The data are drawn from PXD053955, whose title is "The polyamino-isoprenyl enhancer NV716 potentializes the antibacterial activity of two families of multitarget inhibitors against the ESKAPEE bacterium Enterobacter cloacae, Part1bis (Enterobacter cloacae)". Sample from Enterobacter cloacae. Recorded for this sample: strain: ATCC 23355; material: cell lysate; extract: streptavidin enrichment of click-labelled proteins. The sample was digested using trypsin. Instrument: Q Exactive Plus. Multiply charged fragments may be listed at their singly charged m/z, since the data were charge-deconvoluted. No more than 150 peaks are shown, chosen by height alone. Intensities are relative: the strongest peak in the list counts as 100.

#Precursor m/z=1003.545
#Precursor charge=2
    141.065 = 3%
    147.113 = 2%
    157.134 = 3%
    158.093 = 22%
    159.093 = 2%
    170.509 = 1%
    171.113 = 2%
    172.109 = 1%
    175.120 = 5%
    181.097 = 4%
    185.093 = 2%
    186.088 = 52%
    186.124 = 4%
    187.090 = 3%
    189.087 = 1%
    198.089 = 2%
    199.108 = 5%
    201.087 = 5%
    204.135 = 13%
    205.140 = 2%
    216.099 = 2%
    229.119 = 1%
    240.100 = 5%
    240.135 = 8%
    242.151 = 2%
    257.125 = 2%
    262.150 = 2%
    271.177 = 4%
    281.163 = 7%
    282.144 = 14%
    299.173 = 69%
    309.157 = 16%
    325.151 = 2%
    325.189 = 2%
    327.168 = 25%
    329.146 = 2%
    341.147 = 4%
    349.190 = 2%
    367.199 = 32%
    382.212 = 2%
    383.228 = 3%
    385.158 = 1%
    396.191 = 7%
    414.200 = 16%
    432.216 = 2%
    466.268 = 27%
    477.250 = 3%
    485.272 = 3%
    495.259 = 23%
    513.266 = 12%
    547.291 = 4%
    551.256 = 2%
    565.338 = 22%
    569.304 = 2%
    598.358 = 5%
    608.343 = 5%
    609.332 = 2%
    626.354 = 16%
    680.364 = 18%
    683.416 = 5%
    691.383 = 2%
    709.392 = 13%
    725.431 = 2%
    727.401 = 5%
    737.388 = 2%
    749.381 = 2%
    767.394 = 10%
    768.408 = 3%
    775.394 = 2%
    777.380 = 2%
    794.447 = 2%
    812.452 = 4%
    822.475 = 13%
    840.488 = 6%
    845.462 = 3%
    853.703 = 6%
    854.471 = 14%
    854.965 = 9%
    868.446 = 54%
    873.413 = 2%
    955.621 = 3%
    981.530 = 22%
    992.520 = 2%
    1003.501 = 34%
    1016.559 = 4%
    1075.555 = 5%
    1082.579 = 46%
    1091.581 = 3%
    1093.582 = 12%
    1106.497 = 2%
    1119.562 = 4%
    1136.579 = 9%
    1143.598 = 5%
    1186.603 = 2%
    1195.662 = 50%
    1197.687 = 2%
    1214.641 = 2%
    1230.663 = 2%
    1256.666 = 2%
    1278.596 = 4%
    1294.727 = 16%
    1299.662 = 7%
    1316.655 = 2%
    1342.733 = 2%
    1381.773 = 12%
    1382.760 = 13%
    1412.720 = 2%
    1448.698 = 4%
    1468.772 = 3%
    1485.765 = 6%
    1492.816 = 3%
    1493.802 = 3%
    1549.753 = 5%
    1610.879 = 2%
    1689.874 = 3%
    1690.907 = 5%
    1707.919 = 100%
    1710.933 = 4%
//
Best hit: NAIPTQSVLTITSN[Deamidated]VVYGK
Assignment confidence: near certain
PTMs: deamidation on N14 | Calculated mass: 2005.0732 Da | Explained intensity: 69% | Bond coverage: 16 of 18
Peak labels: [(147.11, "y1"), (158.09, "a2"), (171.11, "internal PT-28"), (181.10, "internal PT-18"), (186.09, "b2"), (186.12, "y2-18"), (187.09, "b2 isotope"), (189.09, "internal TS"), (198.09, "internal QS-18"), (199.11, "internal PT"), (204.14, "y2"), (205.14, "y2 isotope"), (216.10, "internal QS"), (271.18, "a3"), (281.16, "b3-18"), (282.14, "b3-17"), (299.17, "b3"), (309.16, "internal PTQ-18"), (327.17, "internal PTQ"), (349.19, "y3-18"), (367.20, "y3"), (383.23, "internal AIPT"), (414.20, "internal PTQS"), (466.27, "y4"), (513.27, "internal PTQSV"), (565.34, "y5"), (626.35, "internal PTQSVL"), (680.36, "y6"), (691.38, "y13^2"), (749.38, "y7-18"), (767.39, "y7"), (845.46, "y16-18^2"), (854.47, "y16^2"), (854.97, "y16^2 isotope"), (868.45, "y8"), (981.53, "y9"), (1082.58, "y10"), (1195.66, "y11"), (1294.73, "y12"), (1381.77, "y13"), (1610.88, "y15"), (1690.91, "y16-17"), (1707.92, "y16")]